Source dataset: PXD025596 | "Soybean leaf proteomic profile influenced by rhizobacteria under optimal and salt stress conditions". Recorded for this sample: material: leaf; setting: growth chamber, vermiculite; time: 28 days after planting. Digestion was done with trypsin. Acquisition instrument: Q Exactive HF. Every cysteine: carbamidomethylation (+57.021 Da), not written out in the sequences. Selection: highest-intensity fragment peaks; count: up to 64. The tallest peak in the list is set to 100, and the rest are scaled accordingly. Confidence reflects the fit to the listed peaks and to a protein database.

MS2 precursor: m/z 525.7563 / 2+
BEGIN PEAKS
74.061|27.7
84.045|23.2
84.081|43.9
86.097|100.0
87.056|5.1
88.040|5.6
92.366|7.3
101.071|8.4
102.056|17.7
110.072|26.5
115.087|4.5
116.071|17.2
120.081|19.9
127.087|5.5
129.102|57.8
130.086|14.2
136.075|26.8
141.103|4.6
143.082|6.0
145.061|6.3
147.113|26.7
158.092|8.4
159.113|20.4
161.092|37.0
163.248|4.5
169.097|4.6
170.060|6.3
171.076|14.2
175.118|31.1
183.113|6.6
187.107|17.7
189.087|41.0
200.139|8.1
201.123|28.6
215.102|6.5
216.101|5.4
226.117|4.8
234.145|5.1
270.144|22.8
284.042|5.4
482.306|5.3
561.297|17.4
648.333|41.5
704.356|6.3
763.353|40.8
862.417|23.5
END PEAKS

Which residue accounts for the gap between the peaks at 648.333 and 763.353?
Gap 115.020: aspartate (D), residue mass 115.027.

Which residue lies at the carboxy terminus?
That is arginine (R).

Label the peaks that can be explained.
y1 +R 175.12, y5 561.30, y6 +S 648.33, y7 +D 763.35, y8 +V 862.42, b2 +TS 189.09, y1-NH3 158.09, b2-H2O 171.08, b3-H2O 270.14, a1 74.06, a2 161.09, SG internal 145.06, SV-CO internal 159.11, SV-H2O internal 169.10, LS-H2O internal 183.11, SV internal 187.11, LS internal 201.12, VD internal 215.10, immonium E-H2O 84.05, immonium L/I 86.10, immonium D 88.04, immonium E 102.06

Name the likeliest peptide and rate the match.
  TSVDSGLSER: 99%

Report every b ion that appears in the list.
b2.

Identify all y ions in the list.
y1, y5, y6, y7 and y8.

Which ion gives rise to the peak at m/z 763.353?
It is y7 at m/z 763.353: the last 7 residues (DSGLSER), charge 1+.

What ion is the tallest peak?
That's immonium L/I at m/z 86.097, in other words the immonium ion of leucine or isoleucine.